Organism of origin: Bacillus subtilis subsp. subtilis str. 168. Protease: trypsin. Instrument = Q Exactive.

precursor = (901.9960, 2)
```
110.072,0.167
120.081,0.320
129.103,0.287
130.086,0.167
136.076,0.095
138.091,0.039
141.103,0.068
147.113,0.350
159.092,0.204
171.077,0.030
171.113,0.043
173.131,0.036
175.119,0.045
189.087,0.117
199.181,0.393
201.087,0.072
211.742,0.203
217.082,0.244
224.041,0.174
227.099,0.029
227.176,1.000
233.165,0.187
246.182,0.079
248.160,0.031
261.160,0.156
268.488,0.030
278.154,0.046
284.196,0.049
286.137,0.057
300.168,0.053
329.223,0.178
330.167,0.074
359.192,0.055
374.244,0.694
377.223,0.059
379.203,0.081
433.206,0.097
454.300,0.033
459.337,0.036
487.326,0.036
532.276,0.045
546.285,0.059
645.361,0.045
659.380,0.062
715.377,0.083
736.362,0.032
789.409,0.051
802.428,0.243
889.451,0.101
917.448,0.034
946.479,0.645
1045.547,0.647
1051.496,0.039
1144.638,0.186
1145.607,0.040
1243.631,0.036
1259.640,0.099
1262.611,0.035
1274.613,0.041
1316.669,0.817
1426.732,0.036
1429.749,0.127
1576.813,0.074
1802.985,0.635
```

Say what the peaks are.
mz,ion
147.113,y1 +K
246.182,y2 +V
377.223,y3 +M
802.428,y7
889.451,y8 +S
946.479,y9 +G
1045.547,y10 +V
1259.640,y12 +DV
1316.669,y13 +G
1429.749,y14 +I
715.377,y14++
1576.813,y15 +F
227.176,b2 +IL
374.244,b3 +F
487.326,b4 +I
659.380,b6 +GD
129.103,y1-H2O
130.086,y1-NH3
199.181,a2
459.337,a4
1802.985,precursor
171.113,IG internal
233.165,LF-CO internal
261.160,LF internal
433.206,FIGD internal
120.081,immonium F

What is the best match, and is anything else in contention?
ILFIGDVVGSPGRDMVK, firm, 99%

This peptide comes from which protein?
2',3'-cyclic-nucleotide 2'-phosphodiesterase (ymdB, O31775), residues 3 to 19.

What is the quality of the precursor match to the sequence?
By calculation the m/z is 901.9953, which means an error of +0.8 ppm.

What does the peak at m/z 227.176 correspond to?
You are looking at b2 at m/z 227.176, which corresponds to the first 2 residues (IL), charge 1+.